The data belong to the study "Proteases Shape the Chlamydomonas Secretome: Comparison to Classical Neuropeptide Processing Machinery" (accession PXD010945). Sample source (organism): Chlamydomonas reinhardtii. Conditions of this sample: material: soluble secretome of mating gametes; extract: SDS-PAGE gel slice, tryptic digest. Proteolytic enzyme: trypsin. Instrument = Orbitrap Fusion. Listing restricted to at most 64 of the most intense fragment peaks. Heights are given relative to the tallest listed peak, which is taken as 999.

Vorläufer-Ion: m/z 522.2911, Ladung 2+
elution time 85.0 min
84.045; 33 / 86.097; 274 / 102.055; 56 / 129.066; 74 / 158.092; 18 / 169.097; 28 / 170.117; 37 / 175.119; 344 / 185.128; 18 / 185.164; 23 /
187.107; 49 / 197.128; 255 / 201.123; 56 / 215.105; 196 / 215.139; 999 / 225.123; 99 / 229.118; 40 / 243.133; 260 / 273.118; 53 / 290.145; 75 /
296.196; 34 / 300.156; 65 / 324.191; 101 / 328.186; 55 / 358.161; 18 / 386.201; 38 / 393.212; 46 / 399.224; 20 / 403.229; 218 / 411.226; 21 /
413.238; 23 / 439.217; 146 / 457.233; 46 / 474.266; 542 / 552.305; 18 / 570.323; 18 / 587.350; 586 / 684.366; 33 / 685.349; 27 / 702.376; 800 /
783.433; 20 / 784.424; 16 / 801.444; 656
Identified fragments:
175.119  y1 +R
290.145  y2 +D
403.229  y3 +L
474.266  y4 +A
587.350  y5 +L
702.376  y6 +D
801.444  y7 +V
243.133  b2 +EI
457.233  b4 +VD
158.092  y1-NH3
273.118  y2-NH3
386.201  y3-NH3
684.366  y6-H2O
685.349  y6-NH3
783.433  y7-H2O
784.424  y7-NH3
225.123  b2-H2O
324.191  b3-H2O
439.217  b4-H2O
552.305  b5-H2O
102.055  a1
215.139  a2
185.128  int(LA)
201.123  int(DL-CO)
229.118  int(DL)
300.156  int(DLA)
328.186  int(IVD)
399.224  int(VDLA)
413.238  int(DLAL)
84.045  immonium E-H2O
86.097  immonium L/I
ID: EIVDLALDR
Confidence in the match: 0.99
Modified residues: none
Chemical formula: C45H78N12O16
Calculated monoisotopic mass: 1042.5659 Da
Matched intensity: 88%
Backbone bonds with an ion: 7 of 8
Precursor neutral mass: 1042.568 Da
Stretches of unproven order: E1-I2